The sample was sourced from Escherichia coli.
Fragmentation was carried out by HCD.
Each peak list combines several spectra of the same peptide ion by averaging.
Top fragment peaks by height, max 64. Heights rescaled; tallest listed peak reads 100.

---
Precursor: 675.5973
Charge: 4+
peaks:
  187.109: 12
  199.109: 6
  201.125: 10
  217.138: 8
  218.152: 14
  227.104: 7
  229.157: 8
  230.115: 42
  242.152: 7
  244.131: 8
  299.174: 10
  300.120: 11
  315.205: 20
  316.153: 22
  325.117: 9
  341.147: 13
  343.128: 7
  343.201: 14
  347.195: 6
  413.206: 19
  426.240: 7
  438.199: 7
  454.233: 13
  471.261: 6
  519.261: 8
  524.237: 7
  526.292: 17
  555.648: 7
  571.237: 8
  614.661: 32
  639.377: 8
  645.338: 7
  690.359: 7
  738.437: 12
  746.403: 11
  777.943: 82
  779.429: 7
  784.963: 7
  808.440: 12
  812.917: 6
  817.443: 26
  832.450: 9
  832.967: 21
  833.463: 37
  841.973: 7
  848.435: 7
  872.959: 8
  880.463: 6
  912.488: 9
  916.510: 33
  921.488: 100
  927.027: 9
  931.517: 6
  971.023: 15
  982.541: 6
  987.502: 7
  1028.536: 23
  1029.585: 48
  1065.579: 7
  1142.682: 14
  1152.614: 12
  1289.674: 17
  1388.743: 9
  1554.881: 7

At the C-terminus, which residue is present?
The residue is lysine (K).

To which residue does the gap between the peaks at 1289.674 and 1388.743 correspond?
Gap 99.069: valine (V), residue mass 99.068.

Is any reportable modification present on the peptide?
Modifications to report: none.

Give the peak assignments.
y2 (218.152), y3 (347.195), y7 (880.463), y9 (1065.579), y10 (1152.614), y11 (1289.674), y11^2 (645.338), y12 (1388.743), y14^2 (808.440), y15^2 (872.959), y16^2 (921.488), y16^3 (614.661), y17^2 (971.023), y18^2 (1028.536), y2-NH3 (201.125), y16-H2O^2 (912.488), int. SLD (316.153), int. PEN (341.147), int. PENI (454.233), int. PENIVH (690.359)

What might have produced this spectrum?
GIEGSSLDVPENIVHSGKTWFVEAK, very high, 99%

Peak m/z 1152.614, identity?
What appears at m/z 1152.614 is y10, namely the last 10 residues (SGKTWFVEAK), charge 1+.

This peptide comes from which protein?
Nucleotide-binding protein YajQ (yajQ, P0A8E7), residues 73 to 97.